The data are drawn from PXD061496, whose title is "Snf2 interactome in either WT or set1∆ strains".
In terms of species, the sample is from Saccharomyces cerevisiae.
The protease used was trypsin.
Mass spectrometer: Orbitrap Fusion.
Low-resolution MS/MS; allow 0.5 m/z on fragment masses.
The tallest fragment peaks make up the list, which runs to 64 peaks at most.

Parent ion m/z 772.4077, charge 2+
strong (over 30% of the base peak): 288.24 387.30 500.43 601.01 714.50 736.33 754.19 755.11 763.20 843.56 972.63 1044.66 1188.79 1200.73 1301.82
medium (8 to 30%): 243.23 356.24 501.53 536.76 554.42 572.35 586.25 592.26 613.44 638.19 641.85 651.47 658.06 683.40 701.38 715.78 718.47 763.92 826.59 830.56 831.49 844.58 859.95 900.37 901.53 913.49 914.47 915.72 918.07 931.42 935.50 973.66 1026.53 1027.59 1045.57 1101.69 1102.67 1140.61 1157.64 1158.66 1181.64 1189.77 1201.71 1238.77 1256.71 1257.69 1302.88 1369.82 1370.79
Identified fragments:
288.24: y2 +LR
387.30: y3 +V
701.38: y6 +DAK
1101.69: y10
1301.82: y12 +EA
651.47: y12++
243.23: b2 +KN
843.56: b8
1157.64: b11 +DAK
1256.71: b12 +V
1369.82: b13 +L
1140.61: b11-NH3
1238.77: b12-H2O
763.20: precursor-H2O++
844.58: b8 iso1
1102.67: y10 iso1
1158.66: b11 iso1
1257.69: b12 iso1
1302.88: y12 iso1
1370.79: b13 iso1
Peptide: KNEASPN(+0.98)TDAKVLR
Confidence: likely, 75%